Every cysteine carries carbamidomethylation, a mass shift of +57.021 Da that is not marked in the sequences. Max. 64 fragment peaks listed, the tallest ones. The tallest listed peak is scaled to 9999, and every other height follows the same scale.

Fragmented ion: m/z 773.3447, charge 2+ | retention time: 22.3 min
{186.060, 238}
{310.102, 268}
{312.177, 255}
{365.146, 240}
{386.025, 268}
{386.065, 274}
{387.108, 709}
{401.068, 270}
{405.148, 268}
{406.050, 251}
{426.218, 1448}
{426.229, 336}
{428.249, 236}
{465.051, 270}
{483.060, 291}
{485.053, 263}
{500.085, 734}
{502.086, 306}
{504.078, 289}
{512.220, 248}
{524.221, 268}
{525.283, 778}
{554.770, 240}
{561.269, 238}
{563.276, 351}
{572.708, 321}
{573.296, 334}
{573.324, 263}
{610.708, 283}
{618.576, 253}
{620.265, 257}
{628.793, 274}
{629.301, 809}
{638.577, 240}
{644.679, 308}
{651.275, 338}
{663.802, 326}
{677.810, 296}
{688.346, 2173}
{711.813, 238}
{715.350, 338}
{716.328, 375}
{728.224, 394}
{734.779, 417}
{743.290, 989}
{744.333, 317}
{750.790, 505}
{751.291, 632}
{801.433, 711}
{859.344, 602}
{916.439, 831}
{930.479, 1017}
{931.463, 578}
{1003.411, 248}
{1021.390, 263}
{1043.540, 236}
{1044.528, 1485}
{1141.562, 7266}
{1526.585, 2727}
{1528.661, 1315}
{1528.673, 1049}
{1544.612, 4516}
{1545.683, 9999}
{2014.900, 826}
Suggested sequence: DSSDPNELYVNHR (prob. 99%)
Calculated mass: 1544.6855 Da | Error: -6.9 ppm | Explained intensity: 51% | Residues the ladder does not order: D1-S3, H12-R13
Fragment assignments:
{186.060, 238} = ?
{310.102, 268} = ?
{312.177, 255} = y_2
{365.146, 240} = ?
{386.025, 268} = ?
{386.065, 274} = ?
{387.108, 709} = b_4-H2O
{401.068, 270} = ?
{405.148, 268} = ?
{406.050, 251} = ?
{426.218, 1448} = y_3
{426.229, 336} = ?
{428.249, 236} = ?
{465.051, 270} = ?
{483.060, 291} = ?
{485.053, 263} = ?
{500.085, 734} = ?
{502.086, 306} = ?
{504.078, 289} = ?
{512.220, 248} = ?
{524.221, 268} = ?
{525.283, 778} = y_4
{554.770, 240} = ?
{561.269, 238} = ?
{563.276, 351} = ?
{572.708, 321} = ?
{573.296, 334} = ?
{573.324, 263} = ?
{610.708, 283} = ?
{618.576, 253} = ?
{620.265, 257} = ?
{628.793, 274} = y_10^2
{629.301, 809} = ?
{638.577, 240} = ?
{644.679, 308} = ?
{651.275, 338} = ?
{663.802, 326} = y_11-NH3^2
{677.810, 296} = ?
{688.346, 2173} = y_5
{711.813, 238} = ?
{715.350, 338} = ?
{716.328, 375} = ?
{728.224, 394} = b_7-NH3
{734.779, 417} = ?
{743.290, 989} = ?
{744.333, 317} = ?
{750.790, 505} = ?
{751.291, 632} = ?
{801.433, 711} = y_6
{859.344, 602} = ?
{916.439, 831} = ?
{930.479, 1017} = y_7
{931.463, 578} = ?
{1003.411, 248} = b_9-H2O
{1021.390, 263} = b_9
{1043.540, 236} = ?
{1044.528, 1485} = y_8
{1141.562, 7266} = y_9
{1526.585, 2727} = ?
{1528.661, 1315} = ?
{1528.673, 1049} = ?
{1544.612, 4516} = ?
{1545.683, 9999} = precursor
{2014.900, 826} = ?

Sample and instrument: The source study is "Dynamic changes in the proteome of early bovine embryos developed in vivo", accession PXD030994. This one is from Bos taurus. Recorded for this sample: strain: Holstein (donor dams); material: pooled embryos; setting: developed in vivo; time: blastocyst. The proteins had been digested by trypsin. The instrument was timsTOF Pro.